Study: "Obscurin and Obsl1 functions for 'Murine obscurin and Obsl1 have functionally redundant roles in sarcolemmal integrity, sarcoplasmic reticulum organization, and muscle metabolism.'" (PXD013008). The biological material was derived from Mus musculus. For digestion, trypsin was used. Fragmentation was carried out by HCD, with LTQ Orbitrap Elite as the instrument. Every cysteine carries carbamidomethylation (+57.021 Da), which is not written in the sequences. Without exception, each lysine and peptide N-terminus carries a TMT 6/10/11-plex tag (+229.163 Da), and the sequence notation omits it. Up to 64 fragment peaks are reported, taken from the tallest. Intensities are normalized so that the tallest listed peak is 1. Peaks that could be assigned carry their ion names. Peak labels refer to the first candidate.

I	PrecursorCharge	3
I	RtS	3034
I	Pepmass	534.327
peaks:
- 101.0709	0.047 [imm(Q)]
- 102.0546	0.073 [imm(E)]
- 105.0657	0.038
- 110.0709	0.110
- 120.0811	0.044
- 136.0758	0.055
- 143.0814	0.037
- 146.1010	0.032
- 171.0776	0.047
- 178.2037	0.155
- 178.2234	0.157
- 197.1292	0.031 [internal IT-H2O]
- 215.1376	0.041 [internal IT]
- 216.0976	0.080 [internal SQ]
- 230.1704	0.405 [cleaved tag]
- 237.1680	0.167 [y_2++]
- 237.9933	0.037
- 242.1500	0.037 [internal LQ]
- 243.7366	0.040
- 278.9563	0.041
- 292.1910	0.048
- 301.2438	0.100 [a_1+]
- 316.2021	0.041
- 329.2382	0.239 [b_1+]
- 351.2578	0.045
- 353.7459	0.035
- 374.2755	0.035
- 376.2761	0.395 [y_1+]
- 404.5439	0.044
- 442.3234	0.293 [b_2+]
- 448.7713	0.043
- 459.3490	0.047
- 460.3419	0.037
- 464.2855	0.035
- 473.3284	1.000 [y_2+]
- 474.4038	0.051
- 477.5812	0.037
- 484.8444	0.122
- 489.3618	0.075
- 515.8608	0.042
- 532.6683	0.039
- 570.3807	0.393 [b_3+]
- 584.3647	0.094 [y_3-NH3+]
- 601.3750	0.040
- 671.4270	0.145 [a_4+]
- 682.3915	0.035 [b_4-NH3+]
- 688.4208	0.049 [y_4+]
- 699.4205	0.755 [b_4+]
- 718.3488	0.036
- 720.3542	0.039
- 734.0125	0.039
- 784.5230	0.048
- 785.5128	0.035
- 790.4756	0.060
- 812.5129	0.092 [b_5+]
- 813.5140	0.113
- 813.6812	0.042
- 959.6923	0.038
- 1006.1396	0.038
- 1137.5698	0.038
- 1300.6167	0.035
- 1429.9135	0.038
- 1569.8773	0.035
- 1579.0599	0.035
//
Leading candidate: VLQEITSQPK (0.99)
Modified residues: only the fixed ones; Formula: C66[13C]8H127N15[15N]2O21; Backbone bonds with an ion: 8 of 9; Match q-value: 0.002; Source protein: Cullin-associated NEDD8-dissociated protein 1 (Cand1, Q6ZQ38); Precursor neutral mass: 1599.959 Da; Peptide ends: one end was not made by the enzyme; Order not shown by the fragments: S7-Q8